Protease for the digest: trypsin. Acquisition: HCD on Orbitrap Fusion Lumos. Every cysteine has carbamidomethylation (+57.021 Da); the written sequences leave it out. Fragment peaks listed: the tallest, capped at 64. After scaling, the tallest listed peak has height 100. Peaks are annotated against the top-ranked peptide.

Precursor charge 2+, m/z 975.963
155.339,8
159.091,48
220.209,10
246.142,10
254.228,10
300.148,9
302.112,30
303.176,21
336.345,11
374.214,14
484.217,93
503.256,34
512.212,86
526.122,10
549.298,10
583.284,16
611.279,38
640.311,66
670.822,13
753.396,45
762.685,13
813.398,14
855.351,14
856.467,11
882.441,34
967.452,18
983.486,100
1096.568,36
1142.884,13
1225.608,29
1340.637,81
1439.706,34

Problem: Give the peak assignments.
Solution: y3 at 303.176, y4 at 374.214, y5 at 503.256, y6 at 640.311, y7 at 753.396, y8 at 882.441, y9 at 983.486, y10 at 1096.568, y11 at 1225.608, y12 at 1340.637, y12++ at 670.822, y13 at 1439.706, y14++ at 813.398, b4 at 512.212, b5 at 611.279, b7 at 855.351, a4 at 484.217, a5 at 583.284, p-NH3++ at 967.452, internal-DW at 302.112, imm W at 159.091

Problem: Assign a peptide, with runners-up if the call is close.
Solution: [Gln->pyro-Glu]-QVDWVDEITELHEAGAR, probability 99%

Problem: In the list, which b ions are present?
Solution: b4, b5 and b7.